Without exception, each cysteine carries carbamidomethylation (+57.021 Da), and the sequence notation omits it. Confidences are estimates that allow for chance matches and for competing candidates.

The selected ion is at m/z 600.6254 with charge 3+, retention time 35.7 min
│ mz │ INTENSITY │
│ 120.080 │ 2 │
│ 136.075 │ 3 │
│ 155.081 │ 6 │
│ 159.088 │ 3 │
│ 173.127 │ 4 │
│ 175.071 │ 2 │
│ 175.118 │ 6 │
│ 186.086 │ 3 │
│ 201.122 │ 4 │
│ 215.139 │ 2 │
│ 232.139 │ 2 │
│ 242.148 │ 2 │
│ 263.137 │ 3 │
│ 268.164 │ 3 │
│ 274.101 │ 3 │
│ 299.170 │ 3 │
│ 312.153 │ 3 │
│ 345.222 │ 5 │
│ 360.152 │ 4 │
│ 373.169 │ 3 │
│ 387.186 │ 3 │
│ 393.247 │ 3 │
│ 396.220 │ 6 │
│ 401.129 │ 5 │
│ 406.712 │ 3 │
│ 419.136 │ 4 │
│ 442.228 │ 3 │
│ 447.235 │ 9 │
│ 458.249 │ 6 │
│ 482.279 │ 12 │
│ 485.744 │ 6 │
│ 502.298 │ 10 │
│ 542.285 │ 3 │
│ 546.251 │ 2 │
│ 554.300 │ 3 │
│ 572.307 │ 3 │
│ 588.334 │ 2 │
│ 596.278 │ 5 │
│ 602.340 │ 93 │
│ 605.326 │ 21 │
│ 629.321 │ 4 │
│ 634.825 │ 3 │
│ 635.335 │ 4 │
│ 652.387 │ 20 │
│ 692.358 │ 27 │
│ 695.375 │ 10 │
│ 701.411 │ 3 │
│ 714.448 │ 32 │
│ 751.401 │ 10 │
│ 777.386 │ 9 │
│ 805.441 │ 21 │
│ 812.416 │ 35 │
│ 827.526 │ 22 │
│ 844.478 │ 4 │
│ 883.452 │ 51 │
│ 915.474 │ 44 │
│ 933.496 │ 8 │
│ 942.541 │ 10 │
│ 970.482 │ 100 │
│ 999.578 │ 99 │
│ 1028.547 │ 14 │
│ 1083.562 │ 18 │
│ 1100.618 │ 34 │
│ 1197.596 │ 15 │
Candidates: {"DSDTLANLSACGLHLGR": "99%"}
Modifications: only the fixed ones | Formula: C73H122N24O27S | Share of listed intensity explained: 34% | Source protein: Coatomer subunit epsilon (PPAR00522_LOCUS17891, A0A7S0VBN2) | Measured neutral mass: 1798.854 Da
Peak identities: {"175.071": "a2", "175.118": "y1", "232.139": "y2", "299.170": "int. LAN", "345.222": "y3", "401.129": "b4-H2O", "406.712": "y7 2+", "419.136": "b4", "442.228": "y8 2+", "482.279": "y4", "485.744": "y9 2+", "542.285": "y10 2+", "634.825": "y12 2+", "652.387": "y6", "812.416": "y7", "883.452": "y8", "970.482": "y9", "1083.562": "y10", "1197.596": "y11"}

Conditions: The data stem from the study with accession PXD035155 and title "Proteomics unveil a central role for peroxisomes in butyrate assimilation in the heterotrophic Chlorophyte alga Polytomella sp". Derived from Polytomella sp. SAG 198.80. Experimental condition: strain: SAG 198.80; material: cells; medium: HAP medium with acetate (1 gC/L); time: exponential growth phase. The proteins underwent trypsin digestion. What were the spectra measured on? Q Exactive HF.